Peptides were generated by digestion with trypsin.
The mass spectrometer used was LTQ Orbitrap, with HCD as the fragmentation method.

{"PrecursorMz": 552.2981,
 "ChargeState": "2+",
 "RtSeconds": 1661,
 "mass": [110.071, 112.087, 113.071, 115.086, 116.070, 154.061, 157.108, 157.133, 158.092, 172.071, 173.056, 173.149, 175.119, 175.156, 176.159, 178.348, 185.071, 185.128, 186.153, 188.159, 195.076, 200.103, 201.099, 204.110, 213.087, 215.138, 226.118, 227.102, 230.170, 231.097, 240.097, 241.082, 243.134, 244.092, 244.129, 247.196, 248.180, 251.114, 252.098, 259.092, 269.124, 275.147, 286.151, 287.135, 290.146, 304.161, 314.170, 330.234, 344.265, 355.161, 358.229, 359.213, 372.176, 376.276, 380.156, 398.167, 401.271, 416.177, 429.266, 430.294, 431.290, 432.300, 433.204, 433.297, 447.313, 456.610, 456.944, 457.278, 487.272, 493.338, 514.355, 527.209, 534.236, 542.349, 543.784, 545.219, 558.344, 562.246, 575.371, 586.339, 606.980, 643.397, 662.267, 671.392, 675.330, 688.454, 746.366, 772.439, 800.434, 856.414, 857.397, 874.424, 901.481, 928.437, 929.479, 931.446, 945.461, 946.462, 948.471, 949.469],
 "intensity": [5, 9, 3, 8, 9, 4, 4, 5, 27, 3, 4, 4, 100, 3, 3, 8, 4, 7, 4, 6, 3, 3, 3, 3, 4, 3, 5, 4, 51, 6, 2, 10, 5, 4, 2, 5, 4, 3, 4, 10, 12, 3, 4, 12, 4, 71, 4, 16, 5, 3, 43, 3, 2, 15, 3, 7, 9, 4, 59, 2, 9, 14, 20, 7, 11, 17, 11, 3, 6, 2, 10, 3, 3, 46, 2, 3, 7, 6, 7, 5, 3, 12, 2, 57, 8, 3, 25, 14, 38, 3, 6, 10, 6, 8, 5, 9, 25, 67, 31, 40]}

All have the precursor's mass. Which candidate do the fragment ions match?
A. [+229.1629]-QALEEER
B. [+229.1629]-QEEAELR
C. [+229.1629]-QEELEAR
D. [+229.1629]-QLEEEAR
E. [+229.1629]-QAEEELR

Option A, [+229.1629]-QALEEER.

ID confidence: 0.99
Labelled peaks:
175.12,y1
304.16,y2
429.27,b2
671.39,b4
230.17,tag ion
542.35,b3
358.23,b1
800.43,b5
158.09,y1-NH3
746.37,y6
433.20,y3
330.23,a1
772.44,a5
643.40,a4
287.14,y2-NH3
241.08,int EE-H2O
259.09,int EE
514.36,a3
112.09,imm R-NH3
401.27,a2
675.33,y5
185.13,int AL
562.25,y4
231.10,int EE-CO
901.48,a6
929.48,b6
157.13,int AL-CO
243.13,int LE
314.17,int ALE
286.15,y2-H2O
416.18,y3-NH3
157.11,y1-H2O
215.14,int LE-CO
545.22,y4-NH3
543.78,prec-NH3^2+
372.18,int LEE